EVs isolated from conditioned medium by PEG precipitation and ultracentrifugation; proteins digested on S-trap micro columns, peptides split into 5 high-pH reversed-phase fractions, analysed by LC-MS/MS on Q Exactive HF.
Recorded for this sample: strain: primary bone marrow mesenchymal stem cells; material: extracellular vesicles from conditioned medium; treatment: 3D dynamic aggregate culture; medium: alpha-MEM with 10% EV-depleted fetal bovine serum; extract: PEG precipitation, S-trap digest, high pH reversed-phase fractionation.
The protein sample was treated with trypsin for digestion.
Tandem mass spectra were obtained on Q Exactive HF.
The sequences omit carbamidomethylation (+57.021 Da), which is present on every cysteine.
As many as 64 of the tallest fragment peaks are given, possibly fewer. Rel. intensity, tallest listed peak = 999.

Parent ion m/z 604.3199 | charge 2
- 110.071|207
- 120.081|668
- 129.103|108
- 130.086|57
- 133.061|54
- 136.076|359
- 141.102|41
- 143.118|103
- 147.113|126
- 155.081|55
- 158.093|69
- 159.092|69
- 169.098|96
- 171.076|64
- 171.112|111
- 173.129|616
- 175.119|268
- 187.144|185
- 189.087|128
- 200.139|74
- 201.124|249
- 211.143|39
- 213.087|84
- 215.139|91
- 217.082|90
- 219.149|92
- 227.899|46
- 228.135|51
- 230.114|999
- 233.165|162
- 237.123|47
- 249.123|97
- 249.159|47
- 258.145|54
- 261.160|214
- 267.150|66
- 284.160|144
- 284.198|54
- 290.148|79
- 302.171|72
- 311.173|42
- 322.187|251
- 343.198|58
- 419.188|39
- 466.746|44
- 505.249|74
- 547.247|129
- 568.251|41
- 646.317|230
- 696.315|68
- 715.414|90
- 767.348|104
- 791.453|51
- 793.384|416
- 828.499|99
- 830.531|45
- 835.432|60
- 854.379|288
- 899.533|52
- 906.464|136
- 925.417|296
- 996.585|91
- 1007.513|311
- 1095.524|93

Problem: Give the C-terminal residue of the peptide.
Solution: Arginine [R].

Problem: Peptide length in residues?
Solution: Number of residues: 10.

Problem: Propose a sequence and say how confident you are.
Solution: {"SITLFVQEDR": 0.99}

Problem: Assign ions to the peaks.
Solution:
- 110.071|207 none
- 120.081|668 imm. F
- 129.103|108 none
- 130.086|57 none
- 133.061|54 none
- 136.076|359 none
- 141.102|41 none
- 143.118|103 none
- 147.113|126 none
- 155.081|55 none
- 158.093|69 y1-NH3
- 159.092|69 none
- 169.098|96 none
- 171.076|64 none
- 171.112|111 none
- 173.129|616 a2
- 175.119|268 y1
- 187.144|185 none
- 189.087|128 none
- 200.139|74 none
- 201.124|249 b2
- 211.143|39 none
- 213.087|84 none
- 215.139|91 none
- 217.082|90 none
- 219.149|92 none
- 227.899|46 none
- 228.135|51 none
- 230.114|999 none
- 233.165|162 none
- 237.123|47 none
- 249.123|97 none
- 249.159|47 none
- 258.145|54 none
- 261.160|214 none
- 267.150|66 none
- 284.160|144 b3-H2O
- 284.198|54 none
- 290.148|79 y2
- 302.171|72 b3
- 311.173|42 none
- 322.187|251 none
- 343.198|58 none
- 419.188|39 y3
- 466.746|44 none
- 505.249|74 none
- 547.247|129 y4
- 568.251|41 none
- 646.317|230 y5
- 696.315|68 none
- 715.414|90 none
- 767.348|104 none
- 791.453|51 none
- 793.384|416 y6
- 828.499|99 none
- 830.531|45 none
- 835.432|60 none
- 854.379|288 none
- 899.533|52 none
- 906.464|136 y7
- 925.417|296 none
- 996.585|91 none
- 1007.513|311 y8
- 1095.524|93 none

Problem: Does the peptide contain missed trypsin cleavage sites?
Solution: No missed sites.

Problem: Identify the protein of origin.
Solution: Thrombospondin-1 (THBS1, P07996), residues 155 to 164.

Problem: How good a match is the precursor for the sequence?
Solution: Calculated m/z 604.3195 implies an error of +0.7 ppm.

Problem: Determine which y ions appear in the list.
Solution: y1, y2, y3, y4, y5, y6, y7 and y8.